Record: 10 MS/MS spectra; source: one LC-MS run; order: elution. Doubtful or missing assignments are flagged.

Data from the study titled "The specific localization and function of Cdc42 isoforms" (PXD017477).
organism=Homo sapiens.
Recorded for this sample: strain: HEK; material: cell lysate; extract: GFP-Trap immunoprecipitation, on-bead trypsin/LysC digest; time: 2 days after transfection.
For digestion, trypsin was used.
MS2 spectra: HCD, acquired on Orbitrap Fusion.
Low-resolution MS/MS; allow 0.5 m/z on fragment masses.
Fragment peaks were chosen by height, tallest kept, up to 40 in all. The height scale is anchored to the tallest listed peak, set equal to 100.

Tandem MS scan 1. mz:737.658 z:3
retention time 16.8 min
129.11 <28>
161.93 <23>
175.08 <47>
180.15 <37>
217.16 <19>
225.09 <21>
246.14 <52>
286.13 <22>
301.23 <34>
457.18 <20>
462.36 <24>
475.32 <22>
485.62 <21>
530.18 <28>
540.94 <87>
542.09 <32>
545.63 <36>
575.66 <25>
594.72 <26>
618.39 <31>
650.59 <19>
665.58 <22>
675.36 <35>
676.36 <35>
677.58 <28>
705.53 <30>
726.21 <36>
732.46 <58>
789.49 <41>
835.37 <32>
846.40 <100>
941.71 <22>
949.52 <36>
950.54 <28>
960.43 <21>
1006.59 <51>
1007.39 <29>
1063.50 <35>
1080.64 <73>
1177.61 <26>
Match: HYSSSRSGGGGGGGGCGGGGGVSSLR isolated at M+1
Estimated confidence: 0.90
Not ruled out: none
Explained peaks:
846.40 → y10
732.46 → y8
1006.59 → y12
175.08 → y1
789.49 → y9
545.63 → b12++
949.52 → y11
1063.50 → y13
675.36 → y7
301.23 → b2
618.39 → y6
1177.61 → y15
462.36 → y4
475.32 → b4 or y11++
457.18 → b4-H2O

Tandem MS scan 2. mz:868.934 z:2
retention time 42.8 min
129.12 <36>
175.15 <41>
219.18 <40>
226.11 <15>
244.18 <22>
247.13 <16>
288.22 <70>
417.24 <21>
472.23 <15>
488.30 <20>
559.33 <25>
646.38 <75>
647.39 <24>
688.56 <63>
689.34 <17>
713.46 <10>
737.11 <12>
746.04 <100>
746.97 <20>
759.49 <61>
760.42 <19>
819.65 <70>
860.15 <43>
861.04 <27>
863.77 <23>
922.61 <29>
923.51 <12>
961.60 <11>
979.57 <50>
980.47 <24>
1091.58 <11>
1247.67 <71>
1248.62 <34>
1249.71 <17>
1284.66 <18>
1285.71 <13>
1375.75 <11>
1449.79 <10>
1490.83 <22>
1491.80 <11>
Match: VFDKD[-18.0106]GNGYISAAELR
Estimated confidence: 0.85
Not ruled out: none
Explained peaks:
746.04 → y14++
646.38 → y6
1247.67 → y12
819.65 → y15++
288.22 → y2
688.56 → y13++
759.49 → y7
979.57 → y9
860.15 → precursor-H2O++
175.15 → y1
219.18 → a2
1248.62 → y12 13C
922.61 → y8
559.33 → y5
980.47 → y9 13C
647.39 → y6 13C
1490.83 → y14
417.24 → y3
488.30 → y4
760.42 → y7 13C
247.13 → b2
472.23 → b4-H2O
737.11 → y14-H2O++
923.51 → y8 13C
1491.80 → y14 13C
1091.58 → b10
1375.75 → y13
1449.79 → b14

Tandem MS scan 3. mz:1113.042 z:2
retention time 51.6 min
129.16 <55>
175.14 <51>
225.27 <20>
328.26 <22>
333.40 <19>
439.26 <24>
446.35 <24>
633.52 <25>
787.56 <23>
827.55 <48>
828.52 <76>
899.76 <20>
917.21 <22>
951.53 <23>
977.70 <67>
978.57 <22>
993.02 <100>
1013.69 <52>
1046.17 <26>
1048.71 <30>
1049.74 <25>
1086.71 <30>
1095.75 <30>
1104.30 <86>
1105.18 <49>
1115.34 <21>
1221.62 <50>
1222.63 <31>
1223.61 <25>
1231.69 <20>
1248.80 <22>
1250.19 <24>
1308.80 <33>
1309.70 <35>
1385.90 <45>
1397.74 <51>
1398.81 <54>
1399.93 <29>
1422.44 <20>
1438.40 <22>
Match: KAKENSEESGEFDDLVSALR isolated at M+1
Estimated confidence: 0.90
Not ruled out: none
Explained peaks:
175.14 → y1
1221.62 → y11
827.55 → y15++
1308.80 → y12
1222.63 → y11 13C
1048.71 → y19++
446.35 → y4
439.26 → b4-H2O
787.56 → b7
328.26 → b3

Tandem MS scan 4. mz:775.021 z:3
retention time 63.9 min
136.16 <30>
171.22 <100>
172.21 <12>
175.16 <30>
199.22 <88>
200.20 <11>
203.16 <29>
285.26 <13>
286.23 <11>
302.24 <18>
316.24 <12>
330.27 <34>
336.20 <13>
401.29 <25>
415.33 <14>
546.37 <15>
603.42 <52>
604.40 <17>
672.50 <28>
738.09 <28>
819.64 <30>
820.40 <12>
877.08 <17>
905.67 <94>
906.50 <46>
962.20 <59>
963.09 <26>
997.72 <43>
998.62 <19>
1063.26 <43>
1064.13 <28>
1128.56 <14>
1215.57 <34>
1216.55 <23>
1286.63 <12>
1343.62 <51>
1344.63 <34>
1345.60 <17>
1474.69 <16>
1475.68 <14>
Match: VVMALGD[-18.0106]YM[+15.9949]GASCHACIGGTNVR
Estimated confidence: 0.30
Not ruled out: VVMALGDYM[+15.9949]GAS[-18.0106]CHACIGGTNVR (confidence 0.10)
Explained peaks, assuming the first:
171.22 → a2
905.67 → y18++
199.22 → b2
962.20 → y19++
603.42 → y6
1063.26 → y21++
997.72 → y20++
330.27 → b3
819.64 → y8 or y16-H2O++
136.16 → imm(Y)
175.16 → y1
738.09 → y15-H2O++
401.29 → b4
302.24 → a3 or y6++
604.40 → y6 13C
877.08 → y17++
1474.69 → y15-H2O
546.37 → y5
1475.68 → y15-H2O 13C

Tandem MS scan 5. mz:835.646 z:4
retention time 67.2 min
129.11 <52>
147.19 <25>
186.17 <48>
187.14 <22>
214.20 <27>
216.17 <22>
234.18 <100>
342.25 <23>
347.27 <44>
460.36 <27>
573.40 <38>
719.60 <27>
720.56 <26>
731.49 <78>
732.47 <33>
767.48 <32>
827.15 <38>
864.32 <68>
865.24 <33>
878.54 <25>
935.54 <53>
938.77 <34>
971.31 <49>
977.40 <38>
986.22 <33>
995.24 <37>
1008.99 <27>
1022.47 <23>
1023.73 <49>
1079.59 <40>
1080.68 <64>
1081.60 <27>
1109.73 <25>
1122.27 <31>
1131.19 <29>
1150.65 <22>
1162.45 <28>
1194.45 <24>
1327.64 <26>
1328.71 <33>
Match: not identified

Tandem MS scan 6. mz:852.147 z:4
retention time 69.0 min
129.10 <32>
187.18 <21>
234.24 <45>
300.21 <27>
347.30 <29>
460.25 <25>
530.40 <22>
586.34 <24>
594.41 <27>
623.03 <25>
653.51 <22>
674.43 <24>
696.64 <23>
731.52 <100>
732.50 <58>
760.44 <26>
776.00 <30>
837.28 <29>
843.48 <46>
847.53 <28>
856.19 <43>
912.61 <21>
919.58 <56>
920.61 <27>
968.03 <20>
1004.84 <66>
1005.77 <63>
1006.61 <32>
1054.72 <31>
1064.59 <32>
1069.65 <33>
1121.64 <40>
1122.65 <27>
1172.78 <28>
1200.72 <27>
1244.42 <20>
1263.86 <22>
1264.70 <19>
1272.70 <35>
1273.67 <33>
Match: KEAES[+79.9663]CDCLQGFQLTHSLGGGTGSGMGTLLISK
Estimated confidence: 0.40
Not ruled out: KEAES[+79.9663]CDCLQGFQLTHSLGGGTGSGMGTLLLSK (confidence 0.40)
Explained peaks, assuming the first:
731.52 → y7
732.50 → y7 13C
919.58 → y9
234.24 → y2
1121.64 → b21++
1272.70 → b25++
129.10 → y1-H2O
1064.59 → b19++
1006.61 → y10
1054.72 → b32-H3PO4+++
837.28 → y18++
347.30 → y3
1200.72 → b23++
594.41 → b10++
920.61 → y9 13C
760.44 → b13++
460.25 → y4 or y9++
623.03 → b11++
674.43 → y6
696.64 → b12++ or b20-H3PO4+++
530.40 → b9++
1263.86 → b25-H2O++
653.51 → b17+++
912.61 → b28-H3PO4+++
1244.42 → b11 or b24++

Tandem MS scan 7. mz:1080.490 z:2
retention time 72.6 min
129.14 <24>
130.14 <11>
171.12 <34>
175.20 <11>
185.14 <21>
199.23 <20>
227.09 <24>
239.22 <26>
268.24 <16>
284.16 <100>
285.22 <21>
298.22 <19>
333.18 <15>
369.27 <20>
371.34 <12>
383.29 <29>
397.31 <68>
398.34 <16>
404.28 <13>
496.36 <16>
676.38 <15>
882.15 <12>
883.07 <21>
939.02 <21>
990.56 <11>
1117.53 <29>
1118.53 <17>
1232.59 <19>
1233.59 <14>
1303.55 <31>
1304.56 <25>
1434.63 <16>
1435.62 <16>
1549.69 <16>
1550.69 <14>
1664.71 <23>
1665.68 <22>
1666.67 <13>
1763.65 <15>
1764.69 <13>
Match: VAILVDDM[+15.9949]AD[-18.0106]TCGTICHAADK
Estimated confidence: 0.15
Not ruled out: VAILVDDM[+15.9949]ADTCGT[-18.0106]ICHAADK (confidence 0.05); VAILVDDM[+15.9949]ADT[-18.0106]CGTICHAADK (confidence 0.05)
Explained peaks, assuming the first:
284.16 → b3
397.31 → b4
171.12 → b2
129.14 → y1-H2O
1664.71 → y16
1665.68 → y16 13C
939.02 → y18++
369.27 → a4
496.36 → b5
398.34 → b4 13C
1549.69 → y15
1434.63 → y14
1435.62 → y14 13C
333.18 → y3
1763.65 → y17
1550.69 → y15 13C
1764.69 → y17 13C
404.28 → y4

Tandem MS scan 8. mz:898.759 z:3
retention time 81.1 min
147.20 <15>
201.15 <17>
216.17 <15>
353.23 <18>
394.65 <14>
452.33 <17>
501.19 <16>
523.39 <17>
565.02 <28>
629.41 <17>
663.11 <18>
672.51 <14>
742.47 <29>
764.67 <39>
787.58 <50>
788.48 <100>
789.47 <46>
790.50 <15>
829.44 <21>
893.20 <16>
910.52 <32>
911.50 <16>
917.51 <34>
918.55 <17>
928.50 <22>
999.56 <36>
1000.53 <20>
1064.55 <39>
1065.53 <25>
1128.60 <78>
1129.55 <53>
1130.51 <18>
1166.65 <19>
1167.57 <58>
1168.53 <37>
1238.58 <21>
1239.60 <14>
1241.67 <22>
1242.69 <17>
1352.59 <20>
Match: AYHEQLSVAEITNACFEPAN[+0.9840]QMVK
Estimated confidence: 0.45
Not ruled out: AYHEQLSVAEITNACFEPANQ[+0.9840]MVK (confidence 0.40)
Explained peaks, assuming the first:
788.48 → y7
1128.60 → b10
1167.57 → y10
1129.55 → b10 13C
789.47 → y7 13C
764.67 → b14++
1064.55 → y9
1168.53 → y10 13C
999.56 → b9
917.51 → y8
910.52 → b8-H2O
742.47 → b6
565.02 → b10++
1065.53 → y9 13C
1241.67 → b11
928.50 → b8
1238.58 → y11
829.44 → b7
1000.53 → b9 13C
1352.59 → y12
663.11 → b12-H2O++
1242.69 → b11 13C
918.55 → y8 13C
629.41 → b5
893.20 → precursor-H2O+++
501.19 → b4
147.20 → y1
1239.60 → y11 13C

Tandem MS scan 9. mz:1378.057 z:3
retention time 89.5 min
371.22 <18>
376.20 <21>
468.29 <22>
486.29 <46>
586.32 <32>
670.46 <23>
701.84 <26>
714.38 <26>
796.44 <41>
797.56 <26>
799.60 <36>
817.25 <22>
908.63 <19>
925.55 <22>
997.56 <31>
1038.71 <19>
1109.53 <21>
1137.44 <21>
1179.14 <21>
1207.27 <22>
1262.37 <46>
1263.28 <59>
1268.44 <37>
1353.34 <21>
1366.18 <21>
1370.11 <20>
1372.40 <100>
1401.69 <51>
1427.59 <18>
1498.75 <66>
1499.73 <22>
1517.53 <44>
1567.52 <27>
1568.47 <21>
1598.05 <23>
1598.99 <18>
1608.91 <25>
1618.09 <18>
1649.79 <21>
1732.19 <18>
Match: DGVLTLANNVTPAKDVPPLSETEATPVPIKDMEIAQTQK isolated at M+1
Estimated confidence: 0.55
Not ruled out: none
Explained peaks:
1401.69 → y12
1262.37 → y23++
486.29 → b5
1517.53 → y28++
799.60 → y14++
997.56 → b10
701.84 → y12++
1608.91 → b16
1598.05 → y14
670.46 → b7 or y6-H2O
468.29 → b5-H2O
817.25 → y7
1366.18 → b27++
376.20 → y3
1598.99 → y14 13C

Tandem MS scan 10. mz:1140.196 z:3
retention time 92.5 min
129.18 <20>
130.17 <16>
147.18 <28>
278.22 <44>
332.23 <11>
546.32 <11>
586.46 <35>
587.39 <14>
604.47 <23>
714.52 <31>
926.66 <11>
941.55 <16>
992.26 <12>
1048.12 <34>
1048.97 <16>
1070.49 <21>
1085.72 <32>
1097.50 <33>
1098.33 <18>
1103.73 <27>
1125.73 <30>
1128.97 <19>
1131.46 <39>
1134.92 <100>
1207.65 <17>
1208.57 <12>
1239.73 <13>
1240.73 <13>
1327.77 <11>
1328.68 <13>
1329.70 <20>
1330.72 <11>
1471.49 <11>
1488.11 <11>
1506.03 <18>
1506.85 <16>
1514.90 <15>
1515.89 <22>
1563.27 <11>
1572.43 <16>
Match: FRCPEALFQPS[-18.0106]FLGM[+15.9949]ESCGIHETTFNSIMK
Estimated confidence: 0.10
Not ruled out: FRCPE[-18.0106]ALFQPSFLGM[+15.9949]ESCGIHETTFNSIMK (confidence 0.10); FRCPEALFQPSFLGM[+15.9949]E[-18.0106]SCGIHETTFNSIMK (confidence 0.10)
Explained peaks, assuming the first:
278.22 → y2
586.46 → b10-H2O++
1048.12 → b28+++
1097.50 → b20-H2O++
147.18 → y1
604.47 → y10++
1070.49 → y9
129.18 → y1-H2O
1207.65 → y10
941.55 → y8
1514.90 → b27++
1239.73 → b22++
1208.57 → y10 13C
926.66 → b16++
1471.49 → b26++